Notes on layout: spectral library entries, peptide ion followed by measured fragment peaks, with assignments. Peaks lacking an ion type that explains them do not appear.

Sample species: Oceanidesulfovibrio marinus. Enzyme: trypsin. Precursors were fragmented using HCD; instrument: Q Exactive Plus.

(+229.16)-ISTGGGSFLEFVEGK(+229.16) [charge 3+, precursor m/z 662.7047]
• (102.055,2.4) [imm E]
• (120.081,100.0) [imm F]
• (219.149,7.9) [FV-CO internal]
• (229.118,3.2) [VE internal]
• (230.170,13.4) [tag ion]
• (233.165,2.3) [FL-CO internal]
• (243.133,9.0) [LE internal]
• (247.143,2.8) [FV internal]
• (261.159,2.8) [FL internal]
• (277.118,2.6) [EF internal]
• (343.253,2.2) [b1]
• (376.275,32.4) [y1]
• (390.202,2.8) [FLE internal]
• (433.296,41.4) [y2]
• (544.328,3.5) [y3-H2O]
• (562.339,41.6) [y3]
• (588.354,37.3) [b4]
• (702.399,2.6) [b6]
• (771.418,9.4) [b7-H2O]
• (789.429,13.5) [b7]
• (808.476,8.2) [y5]
• (908.505,1.9) [a8]
• (918.485,3.0) [b8-H2O]
• (936.498,22.4) [b8]
• (1049.582,4.0) [b9]
• (1178.625,12.5) [b10]
Reliability: high

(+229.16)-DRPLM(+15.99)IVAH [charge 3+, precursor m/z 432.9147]
• (110.072,91.1) [imm H]
• (156.077,100.0) [y1]
• (209.103,4.4) [y2-H2O]
• (227.114,10.9) [y2]
• (230.170,26.8) [tag ion]
• (291.166,4.4) [b3-NH3^2]
• (345.197,4.5) [b1]
• (411.582,41.1) [precursor-CH4SO^3]
• (429.738,9.6) [b5^2]
• (484.271,5.3) [b2-NH3]
• (486.280,9.6) [b6^2]
• (535.816,18.3) [b7^2]
• (571.333,9.0) [b8^2]
Reliability: high

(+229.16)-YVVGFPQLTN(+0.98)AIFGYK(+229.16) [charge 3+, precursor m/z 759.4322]
• (120.081,24.4) [imm F]
• (136.076,7.2) [imm Y]
• (159.077,4.7) [N(+0.98)A-CO internal]
• (187.072,2.2) [N(+0.98)A internal]
• (187.144,1.8) [LT-CO internal]
• (197.129,2.6) [LT-H2O internal]
• (198.124,7.1) [PQ-CO internal]
• (215.139,3.4) [LT internal]
• (217.082,3.2) [TN(+0.98) internal]
• (226.119,64.5) [PQ internal]
• (230.171,14.0) [tag ion]
• (233.165,4.3) [IF-CO internal]
• (261.160,1.7) [IF internal]
• (270.109,2.6) [TN(+0.98)A-H2O internal]
• (288.119,6.0) [TN(+0.98)A internal]
• (300.156,2.3) [N(+0.98)AI internal]
• (339.203,12.0) [PQL internal]
• (376.276,24.0) [y1]
• (393.234,8.9) [b1]
• (401.203,2.8) [LTN(+0.98)A internal]
• (440.250,4.2) [PQLT internal]
• (464.307,2.7) [a2]
• (492.302,14.9) [b2]
• (539.340,14.2) [y2]
• (555.278,4.5) [PQLTN(+0.98) internal]
• (591.371,18.5) [b3]
• (596.361,53.3) [y3]
• (626.315,3.7) [PQLTN(+0.98)A internal]
• (648.393,43.6) [b4]
• (743.430,70.6) [y4]
• (767.467,20.8) [a5]
• (795.462,100.0) [b5]
• (856.515,23.2) [y5]
• (927.552,8.3) [y6]
• (992.578,2.7) [a7]
• (1020.574,24.5) [b7]
• (1042.579,15.7) [y7]
• (1133.660,4.8) [b8]
• (1143.626,10.0) [y8]
• (1256.709,2.4) [y9]
Reliability: high

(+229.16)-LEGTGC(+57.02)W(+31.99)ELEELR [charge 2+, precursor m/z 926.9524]
• (158.092,6.2) [y1-NH3]
• (175.119,38.8) [y1]
• (230.170,100.0) [tag ion]
• (271.176,5.9) [y2-NH3]
• (288.203,42.8) [y2]
• (315.258,15.6) [a1]
• (343.254,27.3) [b1]
• (417.245,15.8) [y3]
• (444.301,6.3) [a2]
• (472.296,32.3) [b2]
• (630.366,7.9) [b4]
• (659.374,10.0) [y5]
• (788.414,23.5) [y6]
• (847.416,9.5) [b6]
• (1065.486,17.2) [b7]
• (1194.530,9.6) [b8]
• (1223.533,5.7) [y9]
• (1381.604,12.2) [y11]
• (1436.657,4.8) [b10]
• (1565.695,9.3) [b11]
Reliability: fairly high

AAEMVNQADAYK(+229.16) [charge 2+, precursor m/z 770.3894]
• (102.055,5.9) [imm E]
• (104.053,8.4) [imm M]
• (115.087,11.7) [a2]
• (136.076,6.5) [imm Y]
• (143.081,46.9) [b2]
• (201.087,6.1) [AE internal]
• (203.121,5.8) [MV-CO internal]
• (214.118,4.2) [VN internal]
• (230.170,19.0) [tag ion]
• (231.117,6.5) [MV internal]
• (243.108,14.9) [NQ internal]
• (261.090,16.2) [EM internal]
• (272.124,100.0) [b3]
• (314.145,6.8) [NQA internal]
• (332.127,11.5) [AEM internal]
• (342.148,7.9) [EMV-H2O internal]
• (345.159,3.7) [MVN internal]
• (360.158,4.4) [EMV internal]
• (375.169,12.1) [a4]
• (376.275,60.4) [y1]
• (403.164,41.6) [b4]
• (429.172,4.5) [NQAD internal]
• (431.194,7.0) [AEMV internal]
• (474.238,10.0) [a5]
• (502.229,12.9) [b5]
• (539.339,53.4) [y2]
• (599.247,4.7) [b6-NH3]
• (610.376,67.6) [y3]
• (725.403,68.4) [y4]
• (727.305,4.6) [b7-NH3]
• (744.332,4.3) [b7]
• (796.440,72.4) [y5]
• (906.486,4.0) [y6-H2O]
• (907.469,9.4) [y6-NH3]
• (924.498,26.5) [y6]
• (1021.514,10.0) [y7-NH3]
• (1038.542,61.9) [y7]
• (1137.611,17.8) [y8]
Reliability: high